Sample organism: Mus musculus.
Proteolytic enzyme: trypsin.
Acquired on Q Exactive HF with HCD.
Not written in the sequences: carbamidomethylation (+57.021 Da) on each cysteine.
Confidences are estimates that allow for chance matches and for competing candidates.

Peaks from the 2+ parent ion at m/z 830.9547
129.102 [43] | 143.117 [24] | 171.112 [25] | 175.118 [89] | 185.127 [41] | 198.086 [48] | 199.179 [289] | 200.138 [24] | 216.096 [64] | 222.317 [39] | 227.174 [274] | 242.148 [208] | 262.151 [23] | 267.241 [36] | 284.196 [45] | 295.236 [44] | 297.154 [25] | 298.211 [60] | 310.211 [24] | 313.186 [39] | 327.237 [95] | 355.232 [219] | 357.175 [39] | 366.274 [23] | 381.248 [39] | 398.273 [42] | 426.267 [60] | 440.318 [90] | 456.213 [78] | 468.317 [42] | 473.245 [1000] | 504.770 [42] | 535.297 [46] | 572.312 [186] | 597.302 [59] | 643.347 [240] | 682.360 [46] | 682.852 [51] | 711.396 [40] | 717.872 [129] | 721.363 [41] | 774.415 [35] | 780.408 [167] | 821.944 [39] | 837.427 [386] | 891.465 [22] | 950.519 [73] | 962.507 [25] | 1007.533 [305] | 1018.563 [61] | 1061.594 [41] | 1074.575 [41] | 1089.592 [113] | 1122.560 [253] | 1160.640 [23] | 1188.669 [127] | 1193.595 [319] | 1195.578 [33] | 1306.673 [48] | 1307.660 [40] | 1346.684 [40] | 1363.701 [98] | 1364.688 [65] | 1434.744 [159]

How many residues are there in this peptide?
It contains 17 residues.

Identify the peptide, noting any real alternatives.
LLAGLADGLGHAVPNSR, probability 99%

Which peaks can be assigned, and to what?
143.117 internal GL-CO, 171.112 internal GL, 175.118 y1+, 185.127 internal LA, 199.179 a2+, 227.174 b2+, 242.148 internal LAG, 262.151 y2+, 298.211 b3+, 313.186 internal AGLA, 327.237 a4+, 355.232 b4+, 357.175 internal GLAD, 440.318 a5+, 456.213 y4-NH3+, 468.317 b5+, 473.245 y4+, 572.312 y5+, 597.302 y12++, 643.347 y6+, 682.360 y14++, 711.396 b8+, 717.872 y15++, 774.415 y16++, 780.408 y7+, 821.944 p-H2O++, 837.427 y8+, 950.519 y9+, 1007.533 y10+, 1018.563 b11+, 1089.592 b12+, 1122.560 y11+, 1188.669 b13+, 1193.595 y12+, 1306.673 y13+, 1346.684 y14-NH3+, 1363.701 y14+, 1434.744 y15+

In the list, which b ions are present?
b2, b3, b4, b5, b8, b11, b12 and b13.

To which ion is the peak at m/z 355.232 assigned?
The signal at m/z 355.232 corresponds to b4+, namely the first 4 residues (LLAG), charge 1+.

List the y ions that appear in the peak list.
y1, y2, y4, y5, y6, y7, y8, y9, y10, y11, y12, y13, y14, y15 and y16.